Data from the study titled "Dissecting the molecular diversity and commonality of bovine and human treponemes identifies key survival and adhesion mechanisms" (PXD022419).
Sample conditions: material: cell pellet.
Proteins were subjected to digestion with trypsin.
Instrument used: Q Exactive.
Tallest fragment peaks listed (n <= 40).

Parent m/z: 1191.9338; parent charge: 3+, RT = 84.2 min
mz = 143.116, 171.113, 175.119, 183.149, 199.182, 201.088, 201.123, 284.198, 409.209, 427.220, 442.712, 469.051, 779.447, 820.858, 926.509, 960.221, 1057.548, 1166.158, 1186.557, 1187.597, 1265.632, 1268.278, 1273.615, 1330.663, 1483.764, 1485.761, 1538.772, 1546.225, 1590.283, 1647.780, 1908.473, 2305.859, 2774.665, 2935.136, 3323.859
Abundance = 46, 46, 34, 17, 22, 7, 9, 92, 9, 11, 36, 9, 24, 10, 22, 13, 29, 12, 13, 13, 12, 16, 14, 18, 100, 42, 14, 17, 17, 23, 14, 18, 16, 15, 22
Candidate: GIIISSTEDEQFTRVDAEVPLSEMFGFSTVLR
Confidence: 0.90
Runners-up: n/a
Modifications: none
Elemental formula: C158H249N39O53S
Monoisotopic mass: 3572.7709 Da
Precursor mass error: +2.4 ppm
Backbone bonds with an ion: 8 of 31
Protein match: Elongation factor G (fusA, A0A0B7GY56)
Precursor neutral mass: 3572.780 Da
What each peak is:
y13+	1483.764
b3+	284.198
b2+	171.113
a2+	143.116
y1+	175.119
y9+	1057.548
y7+	779.447
y8+	926.509
y11+	1273.615
internal-PLSE	427.220
internal-IS	201.123
internal-AE	201.088